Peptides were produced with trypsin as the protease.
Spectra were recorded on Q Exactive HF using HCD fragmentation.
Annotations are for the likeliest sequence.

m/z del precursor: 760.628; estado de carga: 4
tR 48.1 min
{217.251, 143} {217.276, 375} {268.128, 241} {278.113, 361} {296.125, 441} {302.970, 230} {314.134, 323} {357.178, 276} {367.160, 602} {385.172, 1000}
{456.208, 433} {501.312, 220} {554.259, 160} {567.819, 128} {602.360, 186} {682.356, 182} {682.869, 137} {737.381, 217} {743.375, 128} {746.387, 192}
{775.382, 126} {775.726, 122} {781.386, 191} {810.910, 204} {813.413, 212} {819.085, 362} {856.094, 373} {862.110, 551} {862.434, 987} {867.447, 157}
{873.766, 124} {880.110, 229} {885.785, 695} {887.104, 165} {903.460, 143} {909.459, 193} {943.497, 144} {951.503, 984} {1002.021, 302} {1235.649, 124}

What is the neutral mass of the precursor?
Multiplying (m/z − 1.00728) by 4 gives a neutral mass of 3038.483 Da.

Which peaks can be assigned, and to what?
b4 385.172
y17^2 951.503
y24^3 885.785
b4-H2O 367.160
y23^3 862.110
b3-H2O 296.125
b5 456.208
y22^3 819.085
b3 314.134
y18^2 1002.021
a4 357.178
y4 501.312
y13-H2O^2 737.381
y14^2 810.910
y25^3 909.459
y13^2 746.387
y21^3 781.386
y5 602.360
y12^2 682.356
y15^2 867.447
y10^2 567.819
y11 1235.649

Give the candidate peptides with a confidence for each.
[Gln->pyro-Glu]-QTTAAELDSHTPALEQQTTSSEKTPTKR
Assignment confidence: very high, 99%

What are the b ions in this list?
b3, b4 and b5.

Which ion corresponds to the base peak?
For m/z 385.172, the assignment is b4: the first 4 residues (QTTA), charge 1+.